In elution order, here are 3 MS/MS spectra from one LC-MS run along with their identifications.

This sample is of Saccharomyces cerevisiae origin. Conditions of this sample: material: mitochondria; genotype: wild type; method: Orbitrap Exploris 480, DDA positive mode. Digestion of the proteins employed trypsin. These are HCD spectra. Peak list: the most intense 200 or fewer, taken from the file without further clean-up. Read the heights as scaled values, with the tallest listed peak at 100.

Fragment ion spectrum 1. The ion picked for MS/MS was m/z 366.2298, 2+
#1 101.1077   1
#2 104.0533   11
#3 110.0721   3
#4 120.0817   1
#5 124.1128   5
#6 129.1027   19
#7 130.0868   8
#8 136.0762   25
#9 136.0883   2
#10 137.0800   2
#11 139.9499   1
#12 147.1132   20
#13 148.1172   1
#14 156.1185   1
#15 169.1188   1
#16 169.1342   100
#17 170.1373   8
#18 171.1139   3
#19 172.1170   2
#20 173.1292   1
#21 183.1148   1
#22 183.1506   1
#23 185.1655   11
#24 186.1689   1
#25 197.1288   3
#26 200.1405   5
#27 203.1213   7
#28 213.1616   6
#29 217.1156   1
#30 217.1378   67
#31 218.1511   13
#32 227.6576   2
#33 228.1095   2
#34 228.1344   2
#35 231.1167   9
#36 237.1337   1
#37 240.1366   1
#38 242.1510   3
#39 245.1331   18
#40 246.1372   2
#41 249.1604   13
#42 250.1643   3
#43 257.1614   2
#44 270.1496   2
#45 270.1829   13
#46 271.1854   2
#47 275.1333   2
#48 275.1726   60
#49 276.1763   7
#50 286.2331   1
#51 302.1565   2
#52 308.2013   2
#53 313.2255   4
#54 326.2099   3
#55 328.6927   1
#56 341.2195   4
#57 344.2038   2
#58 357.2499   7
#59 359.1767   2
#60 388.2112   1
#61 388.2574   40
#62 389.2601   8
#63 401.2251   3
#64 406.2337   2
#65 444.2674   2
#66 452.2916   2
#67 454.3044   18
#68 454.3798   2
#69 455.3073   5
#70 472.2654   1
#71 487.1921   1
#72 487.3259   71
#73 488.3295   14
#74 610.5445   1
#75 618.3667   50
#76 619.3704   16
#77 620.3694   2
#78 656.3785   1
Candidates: {"LMVIGAK": "99%"}
Theoretical neutral mass: 730.4411 Da
Mass error: +5.3 ppm
Protein's organism: Saccharomyces cerevisiae
Fragment annotation:
101.1077 immonium K
104.0533 immonium M
129.1027 y1-H2O
130.0868 y1-NH3
147.1132 y1
148.1172 y1 iso1
171.1139 int(IG)
185.1655 int(VI-CO)
186.1689 int(VI-CO) iso1
200.1405 y2-H2O
203.1213 int(MV-CO)
213.1616 int(VI)
217.1378 a2
218.1511 y2
231.1167 int(MV)
242.1510 int(IGA)
245.1331 b2
246.1372 b2 iso1
257.1614 y3-H2O
270.1829 int(VIG)
271.1854 int(VIG) iso1
275.1726 y3
276.1763 y3 iso1
341.2195 int(VIGA)
344.2038 b3
388.2574 y4
389.2601 y4 iso1
401.2251 int(MVIG)
487.3259 y5
488.3295 y5 iso1
618.3667 y6
619.3704 y6 iso1
620.3694 y6 iso2

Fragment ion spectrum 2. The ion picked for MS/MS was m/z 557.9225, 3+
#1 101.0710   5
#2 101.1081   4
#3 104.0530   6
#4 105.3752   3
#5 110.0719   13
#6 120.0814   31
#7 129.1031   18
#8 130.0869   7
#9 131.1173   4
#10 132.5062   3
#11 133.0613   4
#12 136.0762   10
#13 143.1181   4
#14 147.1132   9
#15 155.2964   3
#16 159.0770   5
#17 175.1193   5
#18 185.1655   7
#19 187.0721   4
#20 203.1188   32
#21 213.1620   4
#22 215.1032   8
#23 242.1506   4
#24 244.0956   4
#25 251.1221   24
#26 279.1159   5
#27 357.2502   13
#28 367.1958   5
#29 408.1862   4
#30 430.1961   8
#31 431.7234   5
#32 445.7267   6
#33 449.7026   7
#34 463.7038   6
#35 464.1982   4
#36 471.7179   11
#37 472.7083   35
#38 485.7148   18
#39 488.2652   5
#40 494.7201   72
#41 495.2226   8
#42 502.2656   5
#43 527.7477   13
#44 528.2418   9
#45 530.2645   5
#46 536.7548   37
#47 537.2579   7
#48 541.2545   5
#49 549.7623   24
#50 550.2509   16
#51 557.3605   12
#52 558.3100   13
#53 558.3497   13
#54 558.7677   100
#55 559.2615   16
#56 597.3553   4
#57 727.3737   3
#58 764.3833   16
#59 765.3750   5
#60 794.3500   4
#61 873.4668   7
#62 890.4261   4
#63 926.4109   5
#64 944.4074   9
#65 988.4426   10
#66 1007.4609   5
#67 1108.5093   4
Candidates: {"FMVDATNEPHYGYK": "99%"}
Theoretical neutral mass: 1670.7399 Da
Mass error: +3.5 ppm
Protein's organism: Saccharomyces cerevisiae
Fragment annotation:
101.1081 immonium K
104.0530 immonium M
110.0719 immonium H
120.0814 immonium F
129.1031 y1-H2O
130.0869 y1-NH3
136.0762 immonium Y
147.1132 y1
251.1221 a2
279.1159 b2
367.1958 y3
530.2645 y4
764.3833 y6
1007.4609 y8
1108.5093 y9

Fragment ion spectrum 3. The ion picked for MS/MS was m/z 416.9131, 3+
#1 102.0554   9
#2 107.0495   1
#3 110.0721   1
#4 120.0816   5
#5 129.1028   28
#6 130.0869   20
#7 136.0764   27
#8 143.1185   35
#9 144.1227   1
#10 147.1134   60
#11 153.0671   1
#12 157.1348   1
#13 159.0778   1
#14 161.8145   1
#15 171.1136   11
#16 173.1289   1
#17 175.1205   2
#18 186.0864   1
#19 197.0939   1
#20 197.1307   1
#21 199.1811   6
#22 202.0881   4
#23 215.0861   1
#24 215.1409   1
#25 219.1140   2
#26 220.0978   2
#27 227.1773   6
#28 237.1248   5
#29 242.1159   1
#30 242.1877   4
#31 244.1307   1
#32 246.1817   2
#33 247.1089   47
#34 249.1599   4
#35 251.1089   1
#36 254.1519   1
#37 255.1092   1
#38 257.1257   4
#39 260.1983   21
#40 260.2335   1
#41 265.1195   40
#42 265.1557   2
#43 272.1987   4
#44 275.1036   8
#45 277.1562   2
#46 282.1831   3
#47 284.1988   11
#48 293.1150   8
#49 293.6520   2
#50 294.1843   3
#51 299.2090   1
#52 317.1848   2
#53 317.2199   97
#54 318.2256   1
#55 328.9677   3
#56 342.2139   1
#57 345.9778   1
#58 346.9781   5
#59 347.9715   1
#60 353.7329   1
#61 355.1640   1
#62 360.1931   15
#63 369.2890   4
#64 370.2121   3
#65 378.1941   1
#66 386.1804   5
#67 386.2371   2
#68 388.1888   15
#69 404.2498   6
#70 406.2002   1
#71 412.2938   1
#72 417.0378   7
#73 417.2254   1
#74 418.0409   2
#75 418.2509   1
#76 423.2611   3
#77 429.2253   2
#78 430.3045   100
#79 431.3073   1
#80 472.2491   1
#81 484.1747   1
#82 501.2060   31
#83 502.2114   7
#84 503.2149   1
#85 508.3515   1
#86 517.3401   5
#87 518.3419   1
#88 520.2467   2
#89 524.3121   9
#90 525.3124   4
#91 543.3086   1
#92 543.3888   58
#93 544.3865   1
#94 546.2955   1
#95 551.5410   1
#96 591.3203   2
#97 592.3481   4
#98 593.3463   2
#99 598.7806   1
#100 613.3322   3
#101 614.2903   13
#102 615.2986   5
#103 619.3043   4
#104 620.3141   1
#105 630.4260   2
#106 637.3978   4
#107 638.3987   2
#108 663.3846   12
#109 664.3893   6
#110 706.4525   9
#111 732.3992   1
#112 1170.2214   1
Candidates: {"KDEFVILGTVK": "90%"}
Theoretical neutral mass: 1247.7125 Da
Mass error: +3.9 ppm
Protein's organism: Saccharomyces cerevisiae
Fragment annotation:
102.0554 immonium E
120.0816 immonium F
129.1028 y1-H2O
130.0869 y1-NH3
147.1134 y1
244.1307 b2
246.1817 y2
355.1640 b3-H2O
386.2371 y4-H2O
404.2498 y4
517.3401 y5
518.3419 y5 iso1
520.2467 b4
543.3086 b10-NH3^2+
591.3203 a5
619.3043 b5
630.4260 y6
732.3992 b6